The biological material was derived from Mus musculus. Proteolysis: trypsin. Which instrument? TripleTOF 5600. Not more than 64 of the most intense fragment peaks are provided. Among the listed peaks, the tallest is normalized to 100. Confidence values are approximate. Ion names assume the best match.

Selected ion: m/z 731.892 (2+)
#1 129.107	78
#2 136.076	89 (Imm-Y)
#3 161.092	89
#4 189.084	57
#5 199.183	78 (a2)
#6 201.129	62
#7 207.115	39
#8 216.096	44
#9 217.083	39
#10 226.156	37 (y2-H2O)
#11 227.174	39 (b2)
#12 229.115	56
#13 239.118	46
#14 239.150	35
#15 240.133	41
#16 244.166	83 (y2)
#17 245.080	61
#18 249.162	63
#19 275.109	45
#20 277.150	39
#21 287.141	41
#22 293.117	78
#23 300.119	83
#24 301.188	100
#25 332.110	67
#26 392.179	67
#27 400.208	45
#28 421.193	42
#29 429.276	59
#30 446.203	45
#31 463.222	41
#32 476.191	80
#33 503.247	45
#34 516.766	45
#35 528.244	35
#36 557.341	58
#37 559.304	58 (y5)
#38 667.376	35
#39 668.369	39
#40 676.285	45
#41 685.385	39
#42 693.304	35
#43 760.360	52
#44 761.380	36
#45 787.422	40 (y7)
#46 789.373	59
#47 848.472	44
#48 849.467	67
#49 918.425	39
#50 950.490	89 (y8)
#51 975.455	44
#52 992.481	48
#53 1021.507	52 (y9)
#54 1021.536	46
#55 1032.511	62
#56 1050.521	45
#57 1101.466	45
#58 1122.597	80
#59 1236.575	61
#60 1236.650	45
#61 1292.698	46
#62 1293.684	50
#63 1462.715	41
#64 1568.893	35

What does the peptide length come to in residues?
13 residues long.

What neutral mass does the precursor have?
1461.769 Da, obtained as 2 × (m/z − 1.00728).

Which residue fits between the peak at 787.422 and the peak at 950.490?
The interval measures 163.068 and matches tyrosine (Y), residue mass 163.063.

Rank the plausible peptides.
1. LISQAYEVLSDPK - 0.99

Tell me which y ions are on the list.
y2, y5, y7, y8 and y9.

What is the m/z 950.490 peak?
The ion at m/z 950.490 is y8, corresponding to the last 8 residues (YEVLSDPK), charge 1+.

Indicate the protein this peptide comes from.
DnaJ homolog subfamily A member 4 (Dnaja4, Q9JMC3), residues 47 to 59.

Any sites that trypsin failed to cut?
Missed cleavages: none.